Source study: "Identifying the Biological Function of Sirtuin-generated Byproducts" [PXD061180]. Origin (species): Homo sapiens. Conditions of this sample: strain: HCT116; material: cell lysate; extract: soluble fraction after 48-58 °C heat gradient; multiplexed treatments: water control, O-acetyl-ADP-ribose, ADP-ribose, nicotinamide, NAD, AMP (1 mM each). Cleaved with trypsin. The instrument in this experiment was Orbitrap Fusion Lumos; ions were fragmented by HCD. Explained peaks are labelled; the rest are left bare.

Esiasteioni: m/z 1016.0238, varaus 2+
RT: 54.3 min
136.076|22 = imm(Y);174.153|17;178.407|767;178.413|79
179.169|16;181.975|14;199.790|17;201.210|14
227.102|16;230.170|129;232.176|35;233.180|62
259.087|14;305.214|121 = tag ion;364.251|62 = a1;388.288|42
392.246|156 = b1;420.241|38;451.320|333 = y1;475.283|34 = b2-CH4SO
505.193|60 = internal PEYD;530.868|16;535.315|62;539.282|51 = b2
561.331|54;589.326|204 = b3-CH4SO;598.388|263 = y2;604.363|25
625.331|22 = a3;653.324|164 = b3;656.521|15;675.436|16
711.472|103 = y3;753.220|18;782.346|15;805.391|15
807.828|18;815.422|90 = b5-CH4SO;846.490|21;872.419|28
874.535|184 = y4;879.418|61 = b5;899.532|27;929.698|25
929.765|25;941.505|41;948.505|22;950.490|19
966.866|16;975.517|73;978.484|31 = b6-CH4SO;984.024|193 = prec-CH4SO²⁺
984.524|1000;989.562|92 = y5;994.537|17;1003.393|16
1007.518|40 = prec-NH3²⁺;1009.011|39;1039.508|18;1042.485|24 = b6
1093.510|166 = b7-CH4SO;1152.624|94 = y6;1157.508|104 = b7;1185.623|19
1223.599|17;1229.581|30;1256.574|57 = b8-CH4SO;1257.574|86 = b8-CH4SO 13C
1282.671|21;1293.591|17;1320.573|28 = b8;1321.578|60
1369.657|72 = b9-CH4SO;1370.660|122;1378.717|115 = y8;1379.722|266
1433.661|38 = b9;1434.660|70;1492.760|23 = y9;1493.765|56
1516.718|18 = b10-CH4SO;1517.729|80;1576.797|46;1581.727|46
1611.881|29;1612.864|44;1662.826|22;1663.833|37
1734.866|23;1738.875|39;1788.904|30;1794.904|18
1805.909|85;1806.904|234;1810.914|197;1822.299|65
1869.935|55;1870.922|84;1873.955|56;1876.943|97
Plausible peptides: {"(tmtpro)-SM(ox)NPEYDYLFK(tmtpro)": 0.99}
Calculated mass: 2030.0316 Da; Error: +0.7 ppm; Matched intensity: 39%; Cleavages seen: 9 of 10; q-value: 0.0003; Termini: one end was not made by the enzyme; Residues the ladder does not order: P4-E5